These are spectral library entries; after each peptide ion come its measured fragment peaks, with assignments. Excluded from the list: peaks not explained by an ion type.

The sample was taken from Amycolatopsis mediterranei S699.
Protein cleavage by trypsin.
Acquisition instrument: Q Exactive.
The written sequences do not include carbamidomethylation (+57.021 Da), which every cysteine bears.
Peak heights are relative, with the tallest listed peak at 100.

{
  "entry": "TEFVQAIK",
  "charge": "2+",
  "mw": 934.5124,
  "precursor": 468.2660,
  "Mz": [72.081, 74.061, 84.045, 84.081, 86.097, 101.071, 102.055, 120.081, 129.102, 130.086, 147.113, 200.102, 203.102, 231.097, 260.196, 299.171, 331.233, 375.202, 442.265, 446.239, 459.293, 558.359, 705.429, 834.471],
  "RelativeIntensity": [25, 32, 15, 11, 58, 12, 12, 55, 18, 8, 18, 7, 100, 51, 9, 8, 15, 18, 10, 31, 15, 22, 64, 8],
  "ion": ["imm. V", "a1", "imm. E-18", "imm. K-17", "imm. L/I", "imm. Q", "imm. E", "imm. F", "y1-18", "y1-17", "y1", "internal QA", "a2", "b2", "y2", "internal VQA", "y3", "internal FVQ", "y4-17", "internal FVQA", "y4", "y5", "y6", "y7"]
}
Match confidence: 99%

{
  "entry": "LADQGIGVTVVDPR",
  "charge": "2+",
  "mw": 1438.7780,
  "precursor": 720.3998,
  "Mz": [101.071, 157.134, 175.119, 185.128, 187.071, 201.123, 244.092, 272.171, 299.171, 300.154, 301.113, 387.199, 457.240, 468.208, 485.234, 580.309, 585.335, 598.312, 686.383, 785.444, 842.472, 1012.575],
  "RelativeIntensity": [2, 4, 8, 6, 2, 4, 5, 100, 3, 7, 5, 2, 3, 3, 6, 2, 3, 2, 11, 3, 27, 9],
  "ion": ["imm. Q", "a2", "y1", "b2", "internal AD", "internal VT", "internal DQ", "y2", "internal QGI", "b3", "internal DQG", "y3", "a5", "b5-17", "b5", "b6-18", "y5", "b6", "y6", "y7", "y8", "y10"]
}
Match confidence: 99%